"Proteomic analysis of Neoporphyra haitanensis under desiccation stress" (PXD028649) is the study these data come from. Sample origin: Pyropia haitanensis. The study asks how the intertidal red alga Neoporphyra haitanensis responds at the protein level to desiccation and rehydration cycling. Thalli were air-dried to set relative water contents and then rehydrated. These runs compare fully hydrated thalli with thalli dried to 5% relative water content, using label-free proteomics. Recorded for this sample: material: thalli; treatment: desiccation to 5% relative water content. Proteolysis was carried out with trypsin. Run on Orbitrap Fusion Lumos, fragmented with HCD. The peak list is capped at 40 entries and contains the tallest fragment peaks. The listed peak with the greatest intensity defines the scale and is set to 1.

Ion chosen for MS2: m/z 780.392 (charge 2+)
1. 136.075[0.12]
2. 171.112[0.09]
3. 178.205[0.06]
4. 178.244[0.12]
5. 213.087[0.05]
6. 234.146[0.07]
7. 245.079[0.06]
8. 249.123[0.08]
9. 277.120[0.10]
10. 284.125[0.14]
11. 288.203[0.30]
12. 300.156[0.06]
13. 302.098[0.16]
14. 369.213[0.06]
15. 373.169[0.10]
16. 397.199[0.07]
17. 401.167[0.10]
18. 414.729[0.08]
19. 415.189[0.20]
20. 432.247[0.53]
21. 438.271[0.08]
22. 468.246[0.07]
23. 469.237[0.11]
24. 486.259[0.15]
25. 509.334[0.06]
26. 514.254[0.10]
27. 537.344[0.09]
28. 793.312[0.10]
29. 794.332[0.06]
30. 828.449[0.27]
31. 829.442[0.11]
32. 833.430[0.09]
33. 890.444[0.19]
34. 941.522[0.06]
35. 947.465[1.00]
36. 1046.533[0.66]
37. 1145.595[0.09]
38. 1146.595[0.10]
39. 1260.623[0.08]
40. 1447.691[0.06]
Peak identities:
288.203	y2 +LR
833.430	y7
890.444	y8 +G
947.465	y9 +G
1046.533	y10 +V
1145.595	y11 +V
1260.623	y12 +D
171.112	b2 +LG
300.156	b3 +E
415.189	b4 +D
514.254	b5 +V
486.259	a5
245.079	internal ED
302.098	internal GED
401.167	internal GEDV
1146.595	y11 M+1
Possible sequences:
#1 LGEDVVGGGLEMDLR	very high, 99%
Mods: none | Calculated mass: 1558.7661 Da | Matched intensity: 56% | Cleavages seen: 8 of 14 | Precursor neutral mass: 1558.769 Da